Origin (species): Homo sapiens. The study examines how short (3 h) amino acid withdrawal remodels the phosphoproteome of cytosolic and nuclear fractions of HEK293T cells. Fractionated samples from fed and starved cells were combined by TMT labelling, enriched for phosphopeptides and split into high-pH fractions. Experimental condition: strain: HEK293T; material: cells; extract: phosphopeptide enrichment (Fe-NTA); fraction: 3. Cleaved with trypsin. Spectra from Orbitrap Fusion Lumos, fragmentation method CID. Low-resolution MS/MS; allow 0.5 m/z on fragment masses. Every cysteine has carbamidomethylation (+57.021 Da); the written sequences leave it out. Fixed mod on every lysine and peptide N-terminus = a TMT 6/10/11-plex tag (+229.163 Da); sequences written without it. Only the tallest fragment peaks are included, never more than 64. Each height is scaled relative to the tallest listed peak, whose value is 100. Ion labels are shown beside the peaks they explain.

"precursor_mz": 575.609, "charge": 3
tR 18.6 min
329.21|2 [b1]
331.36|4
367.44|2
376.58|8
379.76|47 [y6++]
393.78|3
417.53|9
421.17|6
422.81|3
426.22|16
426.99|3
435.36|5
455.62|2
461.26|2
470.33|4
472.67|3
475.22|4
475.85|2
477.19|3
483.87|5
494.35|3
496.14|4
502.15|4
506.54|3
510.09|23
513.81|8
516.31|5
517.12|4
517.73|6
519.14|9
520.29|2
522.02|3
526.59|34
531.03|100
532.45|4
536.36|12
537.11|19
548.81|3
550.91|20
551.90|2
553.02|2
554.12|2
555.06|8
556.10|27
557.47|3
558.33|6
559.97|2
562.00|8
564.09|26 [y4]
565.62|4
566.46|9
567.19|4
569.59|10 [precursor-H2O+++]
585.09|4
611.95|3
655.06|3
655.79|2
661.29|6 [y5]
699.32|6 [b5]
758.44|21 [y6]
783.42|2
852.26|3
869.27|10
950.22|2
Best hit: VANANST(+79.97)PPPYER [95%]
Modified residues: phosphorylation on T7 | Calculated monoisotopic mass: 1723.8134 Da | Protein's organism: Homo sapiens | Termini: one end was not made by the enzyme | Order taken from the database: A2-N5, S6-T7, P10-R13